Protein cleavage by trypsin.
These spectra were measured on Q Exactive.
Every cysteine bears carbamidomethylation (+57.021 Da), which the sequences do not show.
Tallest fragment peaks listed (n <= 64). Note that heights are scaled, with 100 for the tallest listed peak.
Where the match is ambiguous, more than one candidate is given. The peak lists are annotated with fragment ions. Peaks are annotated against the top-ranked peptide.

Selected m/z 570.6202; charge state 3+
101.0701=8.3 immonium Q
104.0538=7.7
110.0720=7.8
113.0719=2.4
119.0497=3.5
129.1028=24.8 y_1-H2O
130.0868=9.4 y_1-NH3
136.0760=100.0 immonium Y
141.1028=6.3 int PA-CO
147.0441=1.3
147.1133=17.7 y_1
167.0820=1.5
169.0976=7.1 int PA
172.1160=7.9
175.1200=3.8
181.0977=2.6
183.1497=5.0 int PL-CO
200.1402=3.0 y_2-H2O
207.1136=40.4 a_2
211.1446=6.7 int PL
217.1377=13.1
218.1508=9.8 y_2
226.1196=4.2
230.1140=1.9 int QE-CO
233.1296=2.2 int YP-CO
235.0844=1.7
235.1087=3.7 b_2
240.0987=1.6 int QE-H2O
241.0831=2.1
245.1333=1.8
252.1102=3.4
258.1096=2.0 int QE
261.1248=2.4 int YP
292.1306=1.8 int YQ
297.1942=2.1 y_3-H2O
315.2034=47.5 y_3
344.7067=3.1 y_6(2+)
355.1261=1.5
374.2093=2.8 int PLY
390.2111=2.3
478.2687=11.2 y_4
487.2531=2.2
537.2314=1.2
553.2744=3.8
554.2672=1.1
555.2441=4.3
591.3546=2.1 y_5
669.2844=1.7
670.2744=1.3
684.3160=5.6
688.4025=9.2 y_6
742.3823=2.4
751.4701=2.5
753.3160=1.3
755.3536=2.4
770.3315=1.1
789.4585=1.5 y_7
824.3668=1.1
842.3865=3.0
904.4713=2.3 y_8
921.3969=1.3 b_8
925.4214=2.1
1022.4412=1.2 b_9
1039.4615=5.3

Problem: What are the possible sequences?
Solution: AYQEDKADTPLYPAK (secure, 99%)

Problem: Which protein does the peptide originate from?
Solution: Glutamate synthase (NADPH), homotetrameric (HMPREF9195_00911, A0AA87TGR8, Treponema medium), residues 309 to 323.

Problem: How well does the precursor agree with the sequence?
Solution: The calculated value is m/z 570.6175, and the resulting error is +4.6 ppm.